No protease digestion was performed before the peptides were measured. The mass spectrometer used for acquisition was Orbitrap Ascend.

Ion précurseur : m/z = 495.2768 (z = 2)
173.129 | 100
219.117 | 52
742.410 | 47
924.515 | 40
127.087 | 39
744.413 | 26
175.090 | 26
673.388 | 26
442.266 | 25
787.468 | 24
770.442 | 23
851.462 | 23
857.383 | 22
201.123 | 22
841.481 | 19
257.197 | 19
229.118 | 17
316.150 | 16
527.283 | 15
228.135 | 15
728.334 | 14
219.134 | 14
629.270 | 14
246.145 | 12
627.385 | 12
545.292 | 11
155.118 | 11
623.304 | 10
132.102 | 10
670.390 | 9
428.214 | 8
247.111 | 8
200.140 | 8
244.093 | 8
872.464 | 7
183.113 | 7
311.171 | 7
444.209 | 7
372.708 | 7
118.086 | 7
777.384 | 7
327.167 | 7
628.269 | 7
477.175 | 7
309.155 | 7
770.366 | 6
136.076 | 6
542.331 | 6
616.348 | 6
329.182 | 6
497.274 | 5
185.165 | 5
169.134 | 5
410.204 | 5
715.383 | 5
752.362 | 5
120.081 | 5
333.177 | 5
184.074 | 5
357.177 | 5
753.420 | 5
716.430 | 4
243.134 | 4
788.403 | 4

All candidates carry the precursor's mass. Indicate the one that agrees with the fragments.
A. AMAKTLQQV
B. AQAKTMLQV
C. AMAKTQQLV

Answer: A

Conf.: almost certain, 99%
Identified fragments: b7 = 744.413, a2 = 175.090, y7 = 787.468, y7-17 = 770.442, y2-17 = 229.118, y2-18 = 228.135, y2 = 246.145, b8 = 872.464, b7^2 = 372.708, y1 = 118.086, b6 = 616.348, y3-17 = 357.177, y6 = 716.430